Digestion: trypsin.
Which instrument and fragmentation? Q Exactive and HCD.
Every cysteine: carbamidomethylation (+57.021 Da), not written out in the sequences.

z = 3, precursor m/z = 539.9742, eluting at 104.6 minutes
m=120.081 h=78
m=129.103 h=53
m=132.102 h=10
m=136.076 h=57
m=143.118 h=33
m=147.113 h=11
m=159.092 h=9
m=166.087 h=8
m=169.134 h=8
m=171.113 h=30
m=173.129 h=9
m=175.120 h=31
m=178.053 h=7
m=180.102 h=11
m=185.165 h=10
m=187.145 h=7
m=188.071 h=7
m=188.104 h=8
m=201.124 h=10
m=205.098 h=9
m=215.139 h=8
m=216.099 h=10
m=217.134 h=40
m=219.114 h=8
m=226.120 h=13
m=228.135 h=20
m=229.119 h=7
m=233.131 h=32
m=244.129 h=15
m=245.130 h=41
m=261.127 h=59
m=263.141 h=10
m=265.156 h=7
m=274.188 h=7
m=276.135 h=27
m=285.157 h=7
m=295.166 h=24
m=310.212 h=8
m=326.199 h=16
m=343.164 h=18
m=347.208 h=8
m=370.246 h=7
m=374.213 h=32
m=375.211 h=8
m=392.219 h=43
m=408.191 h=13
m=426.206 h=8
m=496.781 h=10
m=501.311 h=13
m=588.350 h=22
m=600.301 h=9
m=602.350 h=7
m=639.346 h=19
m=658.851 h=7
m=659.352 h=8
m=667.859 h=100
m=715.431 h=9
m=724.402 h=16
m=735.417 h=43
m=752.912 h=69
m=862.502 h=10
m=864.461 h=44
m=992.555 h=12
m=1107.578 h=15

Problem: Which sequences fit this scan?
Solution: LGIGGLDKEFSNIVR 0.99

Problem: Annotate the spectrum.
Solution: y(12)++ = 667.859, immonium F = 120.081, y(14)++ = 752.912, y(7)+ = 864.461, y(6)+ = 735.417, a(2)+ = 143.118, y(1)+ = 175.120, b(2)+ = 171.113, y(5)+ = 588.350, NI internal = 228.135, y(11)++ = 639.346, GGLD internal = 343.164, y(13)++ = 724.402, y(9)+ = 1107.578, DK internal = 244.129, y(4)+ = 501.311, y(8)+ = 992.555, y(8)++ = 496.781, LD-CO internal = 201.124, y(12)-NH3++ = 659.352, y(2)+ = 274.188, GIGG internal = 285.157, y(3)-NH3+ = 370.246, LD internal = 229.119, y(12)-H2O++ = 658.851

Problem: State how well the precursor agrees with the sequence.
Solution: Calc. m/z 539.9701, error +7.5 ppm.

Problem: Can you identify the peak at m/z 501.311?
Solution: m/z 501.311 corresponds to y(4)+, i.e. the last 4 residues (NIVR), charge 1+.

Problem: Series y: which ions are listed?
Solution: y1, y2, y4, y5, y6, y7, y8, y9, y11, y12, y13 and y14.

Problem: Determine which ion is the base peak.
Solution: mz=667.859; ion=y(12)++; description=the last 12 residues (GGLDKEFSNIVR), charge 2+